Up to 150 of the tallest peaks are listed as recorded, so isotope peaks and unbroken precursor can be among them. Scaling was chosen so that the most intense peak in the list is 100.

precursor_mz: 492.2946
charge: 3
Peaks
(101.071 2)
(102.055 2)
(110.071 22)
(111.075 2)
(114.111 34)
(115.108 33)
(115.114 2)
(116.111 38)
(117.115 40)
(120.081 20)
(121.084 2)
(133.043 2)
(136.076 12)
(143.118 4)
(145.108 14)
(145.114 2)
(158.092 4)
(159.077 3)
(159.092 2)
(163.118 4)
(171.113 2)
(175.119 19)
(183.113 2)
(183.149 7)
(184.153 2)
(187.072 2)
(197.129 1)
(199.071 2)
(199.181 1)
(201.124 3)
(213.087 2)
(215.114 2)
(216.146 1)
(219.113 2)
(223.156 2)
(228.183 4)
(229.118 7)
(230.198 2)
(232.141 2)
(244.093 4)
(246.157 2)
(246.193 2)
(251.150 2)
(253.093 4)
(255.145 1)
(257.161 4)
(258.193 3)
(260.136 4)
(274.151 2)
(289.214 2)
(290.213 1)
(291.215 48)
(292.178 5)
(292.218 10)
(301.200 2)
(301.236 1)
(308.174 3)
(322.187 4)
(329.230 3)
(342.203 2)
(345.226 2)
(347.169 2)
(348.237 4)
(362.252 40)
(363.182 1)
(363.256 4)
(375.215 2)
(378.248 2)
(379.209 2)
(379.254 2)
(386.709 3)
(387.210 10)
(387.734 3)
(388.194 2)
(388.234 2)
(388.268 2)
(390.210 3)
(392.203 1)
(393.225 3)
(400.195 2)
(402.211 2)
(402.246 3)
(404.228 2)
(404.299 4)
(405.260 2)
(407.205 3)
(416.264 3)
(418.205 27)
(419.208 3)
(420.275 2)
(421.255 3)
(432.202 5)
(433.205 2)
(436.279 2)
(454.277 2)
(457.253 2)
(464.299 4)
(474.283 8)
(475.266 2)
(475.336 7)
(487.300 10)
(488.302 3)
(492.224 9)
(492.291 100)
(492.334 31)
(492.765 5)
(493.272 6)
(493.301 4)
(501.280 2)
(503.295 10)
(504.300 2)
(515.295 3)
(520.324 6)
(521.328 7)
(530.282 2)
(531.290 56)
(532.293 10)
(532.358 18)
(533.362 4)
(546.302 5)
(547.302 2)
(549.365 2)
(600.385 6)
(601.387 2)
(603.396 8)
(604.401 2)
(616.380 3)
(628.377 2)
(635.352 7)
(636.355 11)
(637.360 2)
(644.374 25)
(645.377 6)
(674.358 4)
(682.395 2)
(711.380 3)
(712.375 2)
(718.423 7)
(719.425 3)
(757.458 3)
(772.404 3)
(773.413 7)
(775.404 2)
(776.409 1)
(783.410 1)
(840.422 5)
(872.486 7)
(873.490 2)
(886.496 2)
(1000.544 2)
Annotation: 291.215 (y1 +K(itraq4)) | 362.252 (y2 +A) | 475.336 (y3 +L) | 532.358 (y4 +G) | 603.396 (y5 +A) | 718.423 (y6 +D) | 260.136 (b1 +(itraq4)-D) | 347.169 (b2 +S) | 418.205 (b3 +A) | 531.290 (b4 +L) | 644.374 (b5 +I) | 757.458 (b6 +L) | 872.486 (b7 +D) | 1000.544 (b9 +AG) | 345.226 (y2-NH3) | 400.195 (b3-H2O) | 232.141 (a1) | 390.210 (a3) | 503.295 (a4) | 616.380 (a5) | 143.118 (int(GL-CO)) | 159.077 (int(SA)) | 171.113 (int(GL)) | 187.072 (int(DA)) | 201.124 (int(LD-CO)) | 229.118 (int(LD)) | 244.093 (int(DAG)) | 342.203 (int(ILD)) | 145.108 (whole tag) | 114.111 (reporter) | 115.108 (reporter) | 115.114 (reporter) | 116.111 (reporter) | 117.115 (reporter) | 292.218 (y1 isotope) | 363.256 (y2 isotope) | 419.208 (b3 isotope) | 504.300 (a4 isotope) | 532.293 (b4 isotope) | 533.362 (y4 isotope) | 604.401 (y5 isotope) | 645.377 (b5 isotope) | 719.425 (y6 isotope) | 873.490 (b7 isotope)
Candidate: (itraq4)-DSALILDAGLAK(itraq4)
Conf.: near certain, 99%
Mods: an iTRAQ 4-plex tag on the N-terminus and an iTRAQ 4-plex tag on K12
Molecular formula: C60[13C]6H115N15[15N]2O20
Matched intensity: 50%
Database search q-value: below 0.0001
Protein's organism: Mus musculus
Precursor neutral mass: 1473.862 Da
Residues the ladder does not order: none

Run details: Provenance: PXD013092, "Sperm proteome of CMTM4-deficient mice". Species sampled: Mus musculus. The peptides come from proteins digested with trypsin. The instrument used was Q Exactive.